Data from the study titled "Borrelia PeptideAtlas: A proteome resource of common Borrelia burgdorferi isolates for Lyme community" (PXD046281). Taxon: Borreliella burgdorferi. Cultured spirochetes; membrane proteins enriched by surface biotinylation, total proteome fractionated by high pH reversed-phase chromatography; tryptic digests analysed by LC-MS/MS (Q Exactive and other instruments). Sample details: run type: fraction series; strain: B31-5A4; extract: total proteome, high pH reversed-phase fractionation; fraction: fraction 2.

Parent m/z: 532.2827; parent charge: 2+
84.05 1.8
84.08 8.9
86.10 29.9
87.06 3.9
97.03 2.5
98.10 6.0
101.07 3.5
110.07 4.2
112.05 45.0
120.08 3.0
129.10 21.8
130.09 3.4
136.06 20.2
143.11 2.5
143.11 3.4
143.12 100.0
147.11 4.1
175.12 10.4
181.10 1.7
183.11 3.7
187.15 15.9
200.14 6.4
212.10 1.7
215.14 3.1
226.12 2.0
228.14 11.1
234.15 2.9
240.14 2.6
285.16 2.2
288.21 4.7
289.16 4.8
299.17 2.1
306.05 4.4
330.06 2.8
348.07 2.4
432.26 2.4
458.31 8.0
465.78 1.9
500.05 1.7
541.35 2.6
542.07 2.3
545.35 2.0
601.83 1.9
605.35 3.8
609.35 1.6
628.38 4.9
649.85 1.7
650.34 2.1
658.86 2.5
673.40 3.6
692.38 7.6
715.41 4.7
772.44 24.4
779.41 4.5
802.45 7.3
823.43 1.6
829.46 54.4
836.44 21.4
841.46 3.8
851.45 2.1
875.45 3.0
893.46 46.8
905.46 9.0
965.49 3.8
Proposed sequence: [Acetyl]-KGAM[Oxidation]SRVEK
Conf.: 99%
Chemical formula: C43H78N14O15S; Precursor error: +1.6 ppm; Share of listed intensity explained: 53%; Neutral mass: 1062.551 Da; Stretches of unproven order: M4-E8
What each peak is:
imm. E-H2O	84.05
imm. K-NH3	84.08
y1-H2O	129.10
y1-NH3	130.09
a1	143.12
y1	147.11
a2	200.14
b2	228.14
b3	299.17
y7-CH4SO	772.44
y8-CH4SO	829.46
y7	836.44
y8-H2O	875.45
y8	893.46